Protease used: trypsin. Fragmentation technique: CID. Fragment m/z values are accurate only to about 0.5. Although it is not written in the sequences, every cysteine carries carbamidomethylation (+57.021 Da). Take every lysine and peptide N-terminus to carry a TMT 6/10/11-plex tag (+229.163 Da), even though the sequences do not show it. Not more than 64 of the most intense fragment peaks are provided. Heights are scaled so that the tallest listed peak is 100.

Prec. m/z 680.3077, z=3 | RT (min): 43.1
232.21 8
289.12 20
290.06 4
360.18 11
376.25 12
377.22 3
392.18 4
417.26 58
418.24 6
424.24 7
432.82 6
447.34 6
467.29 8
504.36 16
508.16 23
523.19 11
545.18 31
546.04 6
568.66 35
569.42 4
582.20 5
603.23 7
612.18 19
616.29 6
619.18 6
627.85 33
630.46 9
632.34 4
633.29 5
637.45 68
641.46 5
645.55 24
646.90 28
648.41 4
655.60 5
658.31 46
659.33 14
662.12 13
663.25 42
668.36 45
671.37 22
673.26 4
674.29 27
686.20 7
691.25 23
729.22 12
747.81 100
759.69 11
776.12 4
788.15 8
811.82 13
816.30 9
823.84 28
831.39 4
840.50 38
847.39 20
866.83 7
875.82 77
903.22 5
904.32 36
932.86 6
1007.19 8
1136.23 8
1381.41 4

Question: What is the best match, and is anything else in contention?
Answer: {"QEECACESSALQGAGGR": "99%"}

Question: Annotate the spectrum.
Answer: y2 = 232.21, y3 = 289.12, y4 = 360.18, y5 = 417.26, y5 isotope = 418.24, b6++ = 504.36, y6 = 545.18, y6 isotope = 546.04, b7++ = 568.66, b8-H2O++ = 603.23, b8++ = 612.18, b3 = 616.29, y13++ = 632.34, b9-H2O++ = 646.90, y7 = 658.31, y7 isotope = 659.33, parent-H2O+++ = 674.29, b10++ = 691.25, y8 = 729.22, b11++ = 747.81, b12++ = 811.82, y9 = 816.30, b13-H2O++ = 831.39, b13++ = 840.50, b5 = 847.39, b14-H2O++ = 866.83, b14++ = 875.82, b15++ = 904.32, b16++ = 932.86, b10 = 1381.41

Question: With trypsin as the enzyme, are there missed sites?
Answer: It has none.

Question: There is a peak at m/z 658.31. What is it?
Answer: The peak at m/z 658.31 is y7: the last 7 residues (LQGAGGR), charge 1+.

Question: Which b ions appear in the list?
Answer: b3, b5, b6, b7, b8, b10, b11, b12, b13, b14, b15 and b16.